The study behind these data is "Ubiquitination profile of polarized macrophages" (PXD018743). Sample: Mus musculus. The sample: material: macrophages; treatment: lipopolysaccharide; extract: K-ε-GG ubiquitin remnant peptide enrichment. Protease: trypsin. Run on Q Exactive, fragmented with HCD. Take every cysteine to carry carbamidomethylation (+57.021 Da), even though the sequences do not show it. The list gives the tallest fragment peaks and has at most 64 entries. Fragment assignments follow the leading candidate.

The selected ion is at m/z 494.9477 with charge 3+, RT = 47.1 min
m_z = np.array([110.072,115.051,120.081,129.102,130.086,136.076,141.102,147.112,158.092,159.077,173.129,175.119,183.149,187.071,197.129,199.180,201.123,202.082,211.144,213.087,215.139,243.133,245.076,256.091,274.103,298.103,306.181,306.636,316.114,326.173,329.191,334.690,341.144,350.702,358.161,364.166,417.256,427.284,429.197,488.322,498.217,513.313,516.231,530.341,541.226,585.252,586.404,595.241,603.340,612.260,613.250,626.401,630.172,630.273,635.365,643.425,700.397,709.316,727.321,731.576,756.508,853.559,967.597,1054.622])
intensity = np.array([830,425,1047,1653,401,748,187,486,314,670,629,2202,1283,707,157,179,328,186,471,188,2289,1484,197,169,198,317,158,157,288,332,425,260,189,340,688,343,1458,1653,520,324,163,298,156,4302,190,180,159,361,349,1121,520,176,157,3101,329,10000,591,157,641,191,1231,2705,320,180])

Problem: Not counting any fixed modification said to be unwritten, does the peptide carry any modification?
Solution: Yes, it bears a diglycine remnant of ubiquitin on K11.

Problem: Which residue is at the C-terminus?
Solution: R (arginine).

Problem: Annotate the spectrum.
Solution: [(175.12, "y1 +R"), (417.26, "y2 +K(gg)"), (530.34, "y3 +L"), (643.43, "y4 +L"), (756.51, "y5 +L"), (853.56, "y6 +P"), (427.28, "y6 2+"), (967.60, "y7 +N"), (243.13, "b2 +IE"), (358.16, "b3 +D"), (429.20, "b4 +A"), (516.23, "b5 +S"), (630.27, "b6 +N"), (727.32, "b7 +P"), (158.09, "y1-NH3"), (513.31, "y3-NH3"), (626.40, "y4-NH3"), (498.22, "b5-H2O"), (612.26, "b6-H2O"), (613.25, "b6-NH3"), (709.32, "b7-H2O"), (215.14, "a2"), (159.08, "AS internal"), (183.15, "PL-CO internal"), (187.07, "DA internal"), (202.08, "SN internal"), (211.14, "PL internal"), (245.08, "ED internal"), (256.09, "DAS-H2O internal"), (274.10, "DAS internal"), (298.10, "EDA-H2O internal"), (316.11, "EDA internal")]

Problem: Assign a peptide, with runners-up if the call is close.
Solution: IEDASNPLLLK(gg)R (0.99)

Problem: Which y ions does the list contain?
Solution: y1, y2, y3, y4, y5, y6 and y7.

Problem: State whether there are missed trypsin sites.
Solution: No.

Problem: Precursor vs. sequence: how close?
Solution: The calculated m/z is 494.9473, so the error is +0.7 ppm.

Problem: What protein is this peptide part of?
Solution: MAP kinase-activated protein kinase 2 (Mapkapk2, P49138), residues 361 to 372.